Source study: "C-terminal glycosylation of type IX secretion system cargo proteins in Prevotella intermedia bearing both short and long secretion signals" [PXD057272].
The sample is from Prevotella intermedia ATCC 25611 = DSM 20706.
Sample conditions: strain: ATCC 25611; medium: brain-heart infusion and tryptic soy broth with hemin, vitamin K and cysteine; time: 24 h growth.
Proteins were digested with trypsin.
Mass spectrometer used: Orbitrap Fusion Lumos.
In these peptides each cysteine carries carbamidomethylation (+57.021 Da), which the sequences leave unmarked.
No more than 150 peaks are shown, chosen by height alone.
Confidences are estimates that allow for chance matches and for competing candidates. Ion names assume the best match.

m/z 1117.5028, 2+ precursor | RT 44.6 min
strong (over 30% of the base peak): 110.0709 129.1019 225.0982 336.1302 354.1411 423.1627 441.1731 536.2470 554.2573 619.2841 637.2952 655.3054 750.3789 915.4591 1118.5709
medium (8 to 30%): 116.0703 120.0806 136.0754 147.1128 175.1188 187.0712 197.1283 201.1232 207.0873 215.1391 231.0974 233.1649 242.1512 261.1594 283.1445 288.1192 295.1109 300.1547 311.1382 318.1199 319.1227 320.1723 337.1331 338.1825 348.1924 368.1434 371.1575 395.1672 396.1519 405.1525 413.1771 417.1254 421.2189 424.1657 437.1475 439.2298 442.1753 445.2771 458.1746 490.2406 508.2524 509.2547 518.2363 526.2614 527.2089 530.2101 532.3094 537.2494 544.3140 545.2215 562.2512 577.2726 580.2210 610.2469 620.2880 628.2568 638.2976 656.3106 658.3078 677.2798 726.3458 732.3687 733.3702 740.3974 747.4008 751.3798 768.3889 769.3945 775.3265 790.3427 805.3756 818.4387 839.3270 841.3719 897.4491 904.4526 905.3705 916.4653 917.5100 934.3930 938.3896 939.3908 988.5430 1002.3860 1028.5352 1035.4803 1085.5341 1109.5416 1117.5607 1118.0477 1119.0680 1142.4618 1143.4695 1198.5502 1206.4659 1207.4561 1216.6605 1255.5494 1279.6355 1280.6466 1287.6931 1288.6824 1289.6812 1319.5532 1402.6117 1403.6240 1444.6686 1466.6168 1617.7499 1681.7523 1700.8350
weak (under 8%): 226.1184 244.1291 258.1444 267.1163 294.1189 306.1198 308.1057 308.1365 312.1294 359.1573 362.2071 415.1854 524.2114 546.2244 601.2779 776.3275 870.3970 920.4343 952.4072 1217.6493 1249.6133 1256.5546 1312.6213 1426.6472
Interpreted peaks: 368.1434 y3+; 790.3427 y6+; 905.3705 y7+; 1206.4659 y10+; 1319.5532 y11+; 1466.6168 y12+; 354.1411 b3+; 441.1731 b4+; 554.2573 b5+; 655.3054 b6+; 768.3889 b7+; 915.4591 b8+; 1028.5352 b9+; 1444.6686 b13+; 187.0712 y2-H2O+; 726.3458 y6-CH4SO+; 841.3719 y7-CH4SO+; 1002.3860 y8-H2O+; 1142.4618 y10-CH4SO+; 1255.5494 y11-CH4SO+; 1402.6117 y12-CH4SO+; 336.1302 b3-H2O+; 423.1627 b4-H2O+; 536.2470 b5-H2O+; 637.2952 b6-H2O+; 750.3789 b7-H2O+; 897.4491 b8-H2O+; 1426.6472 b13-H2O+; 413.1771 a4+; 526.2614 a5+; 740.3974 a7+; 197.1283 int. IT-H2O; 201.1232 int. SI; 207.0873 int. SH-H2O; 215.1391 int. IT; 225.0982 int. SH; 233.1649 int. IF-CO; 244.1291 int. DK; 261.1594 int. IF; 267.1163 int. M[Oxidation]F-CO; 283.1445 int. FY-CO; 294.1189 int. SHS-H2O; 295.1109 int. M[Oxidation]F; 300.1547 int. IGE; 311.1382 int. FY; 312.1294 int. SHS; 320.1723 int. HSI-H2O; 338.1825 int. HSI; 359.1573 int. DDK; 362.2071 int. TIF; 415.1854 int. IGED; 417.1254 int. GEDD; 439.2298 int. HSIT; 458.1746 int. M[Oxidation]FY; 110.0709 imm. H; 120.0806 imm. F; 136.0754 imm. Y; 337.1331 b3-H2O+ M+1; 424.1657 b4-H2O+ M+1; 442.1753 b4+ M+1; 537.2494 b5-H2O+ M+1; 638.2976 b6-H2O+ M+1; 656.3106 b6+ M+1; 751.3798 b7-H2O+ M+1; 769.3945 b7+ M+1; 916.4653 b8+ M+1; 1143.4695 y10-CH4SO+ M+1; 1256.5546 y11-CH4SO+ M+1; 1403.6240 y12-CH4SO+ M+1
Match: ESHSITIFIGEDDKM[Oxidation]FYGE 99%
Bond coverage: 10 of 18
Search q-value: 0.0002